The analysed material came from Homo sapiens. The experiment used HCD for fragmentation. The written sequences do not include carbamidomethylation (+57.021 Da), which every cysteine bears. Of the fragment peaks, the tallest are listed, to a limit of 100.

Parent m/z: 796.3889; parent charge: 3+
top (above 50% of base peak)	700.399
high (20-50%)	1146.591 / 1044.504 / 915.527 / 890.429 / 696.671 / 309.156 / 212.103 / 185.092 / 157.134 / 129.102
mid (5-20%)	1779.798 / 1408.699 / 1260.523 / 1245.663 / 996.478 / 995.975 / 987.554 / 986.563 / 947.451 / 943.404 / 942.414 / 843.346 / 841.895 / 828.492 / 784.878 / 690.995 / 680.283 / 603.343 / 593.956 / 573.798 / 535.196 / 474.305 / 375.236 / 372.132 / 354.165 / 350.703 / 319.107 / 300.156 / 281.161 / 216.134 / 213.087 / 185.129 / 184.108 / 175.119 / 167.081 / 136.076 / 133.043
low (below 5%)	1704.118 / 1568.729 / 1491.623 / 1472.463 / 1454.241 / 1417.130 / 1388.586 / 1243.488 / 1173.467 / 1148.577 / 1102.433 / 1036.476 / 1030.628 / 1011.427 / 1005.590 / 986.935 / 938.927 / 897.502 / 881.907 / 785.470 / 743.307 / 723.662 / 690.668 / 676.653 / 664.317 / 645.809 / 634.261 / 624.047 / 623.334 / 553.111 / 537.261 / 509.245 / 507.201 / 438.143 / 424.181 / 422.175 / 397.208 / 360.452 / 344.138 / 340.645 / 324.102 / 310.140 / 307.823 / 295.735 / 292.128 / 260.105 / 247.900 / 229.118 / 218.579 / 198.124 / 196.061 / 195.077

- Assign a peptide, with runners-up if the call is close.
  ALDPPNPNCYVCASKPEVTVR (confidence 0.99)

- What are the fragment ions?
  175.12: y1 | 375.24: y3 | 474.31: y4 | 603.34: y5 | 700.40: y6 | 350.70: y6++ | 828.49: y7 | 915.53: y8 | 986.56: y9 | 1146.59: y10 | 573.80: y10++ | 1245.66: y11 | 623.33: y11++ | 784.88: y13++ | 841.90: y14++ | 890.43: y15++ | 947.45: y16++ | 995.98: y17++ | 1044.50: y18++ | 696.67: y18+++ | 185.13: b2 | 300.16: b3 | 397.21: b4 | 881.91: y15-NH3++ | 157.13: a2 | 184.11: int(PN-CO) | 185.09: int(DP-CO) | 198.12: int(SK-H2O) | 212.10: int(PN) | 213.09: int(DP) | 216.13: int(SK) | 229.12: int(LD) | 260.11: int(VC) | 309.16: int(PPN) | 310.14: int(DPP) | 319.11: int(CAS) | 324.10: int(CY) | 372.13: int(PNC) | 424.18: int(DPPN) | 438.14: int(NCY) | 535.20: int(PNCY) | 634.26: int(PNCYV) | 680.28: int(PPNPNC) | 133.04: immonium C(cam) | 136.08: immonium Y | 996.48: y17++ M+1